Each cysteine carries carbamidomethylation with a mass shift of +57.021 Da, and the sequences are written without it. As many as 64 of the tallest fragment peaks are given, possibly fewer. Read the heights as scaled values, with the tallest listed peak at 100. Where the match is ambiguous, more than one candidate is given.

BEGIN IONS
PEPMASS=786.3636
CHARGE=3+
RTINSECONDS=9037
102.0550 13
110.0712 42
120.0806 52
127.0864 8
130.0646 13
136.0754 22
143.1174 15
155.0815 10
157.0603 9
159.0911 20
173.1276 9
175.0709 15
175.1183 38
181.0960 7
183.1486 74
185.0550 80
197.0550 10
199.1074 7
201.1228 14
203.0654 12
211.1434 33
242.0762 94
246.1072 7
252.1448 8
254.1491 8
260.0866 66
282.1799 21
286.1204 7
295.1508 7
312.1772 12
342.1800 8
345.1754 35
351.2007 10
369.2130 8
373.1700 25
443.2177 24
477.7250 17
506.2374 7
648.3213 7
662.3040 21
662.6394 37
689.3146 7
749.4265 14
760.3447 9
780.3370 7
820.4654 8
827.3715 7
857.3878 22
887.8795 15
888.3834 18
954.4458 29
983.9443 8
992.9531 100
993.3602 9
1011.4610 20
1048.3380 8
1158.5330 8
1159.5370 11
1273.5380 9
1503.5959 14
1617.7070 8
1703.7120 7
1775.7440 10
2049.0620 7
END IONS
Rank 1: N(deam)SGLPIASLDDDFGPPTTDMHR
Probability: 95%
Calculated monoisotopic mass: 2356.0641 Da
Intensity explained: 77%
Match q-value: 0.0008
Measured neutral mass: 2356.069 Da
Order not shown by the fragments: N1-S2, P5-I6, S8-L9, T17-D19
Identified fragments: 110.0712 (immonium H) | 120.0806 (immonium F) | 127.0864 (int GP-CO) | 155.0815 (int GP) | 173.1276 (int SL-CO) | 175.0709 (a2) | 175.1183 (y1) | 181.0960 (int PT-H2O) | 183.1486 (int LP-CO) | 185.0550 (b2-H2O) | 199.1074 (int PT) | 201.1228 (int SL) | 203.0654 (b2) | 211.1434 (int LP) | 242.0762 (b3-H2O) | 260.0866 (b3) | 282.1799 (int PIA) | 295.1508 (y2-NH3) | 312.1772 (y2) | 345.1754 (a4) | 369.2130 (int PIAS) | 373.1700 (b4) | 443.2177 (y3) | 477.7250 (y8++) | 506.2374 (y9++) | 760.3447 (y6) | 857.3878 (y7) | 887.8795 (y16++) | 888.3834 (y16++ M+1) | 954.4458 (y8) | 983.9443 (y18-H2O++) | 992.9531 (y18++) | 1011.4610 (y9) | 1158.5330 (y10) | 1159.5370 (y10 M+1) | 1273.5380 (y11) | 1503.5959 (y13) | 1703.7120 (y15)

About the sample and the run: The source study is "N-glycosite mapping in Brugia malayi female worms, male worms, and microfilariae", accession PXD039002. Organism of origin: Brugia malayi. The study maps N-linked glycosylation sites across the proteome of the filarial parasite Brugia malayi at three host stages: adult female worms, adult male worms and microfilariae. Tryptic peptides were deglycosylated with PNGase F in 18O water, either without enrichment (total) or after Fbs1-GYR enrichment of N-glycopeptides. Each stage sample was a pooled lysate analysed in technical triplicate. Sample conditions: material: whole worms; time: adult male; treatment: PNGase F deglycosylation in 18O water; extract: total tryptic peptides (no enrichment). Proteins were subjected to digestion with trypsin. The mass spectrometer was Q Exactive.